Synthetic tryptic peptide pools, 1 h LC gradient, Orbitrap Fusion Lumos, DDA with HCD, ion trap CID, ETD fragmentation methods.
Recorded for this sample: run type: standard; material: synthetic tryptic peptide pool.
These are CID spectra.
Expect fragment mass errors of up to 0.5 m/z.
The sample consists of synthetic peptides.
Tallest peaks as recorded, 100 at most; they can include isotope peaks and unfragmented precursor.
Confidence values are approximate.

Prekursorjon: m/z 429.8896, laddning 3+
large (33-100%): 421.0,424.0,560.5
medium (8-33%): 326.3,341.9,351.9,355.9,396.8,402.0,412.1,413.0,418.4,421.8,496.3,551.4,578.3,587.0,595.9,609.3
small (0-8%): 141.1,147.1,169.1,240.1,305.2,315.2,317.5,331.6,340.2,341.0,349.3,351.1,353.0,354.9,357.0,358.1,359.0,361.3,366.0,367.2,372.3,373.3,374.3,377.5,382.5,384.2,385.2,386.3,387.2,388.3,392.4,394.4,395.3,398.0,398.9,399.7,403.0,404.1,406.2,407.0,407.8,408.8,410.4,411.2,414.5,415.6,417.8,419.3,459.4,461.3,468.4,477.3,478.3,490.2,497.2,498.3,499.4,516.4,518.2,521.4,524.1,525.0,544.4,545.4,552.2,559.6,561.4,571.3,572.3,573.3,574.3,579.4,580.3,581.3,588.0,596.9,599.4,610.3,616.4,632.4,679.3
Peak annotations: 560.5 y11++, 609.3 y12++
Peptide matches:
#1 APLAAVGM[Oxidation]DGLEK [40%]
#2 APTPGPGTPAERH [30%]
#3 other [30%]
The fragments do not clearly separate these candidates.
Observed mass: 1286.647 Da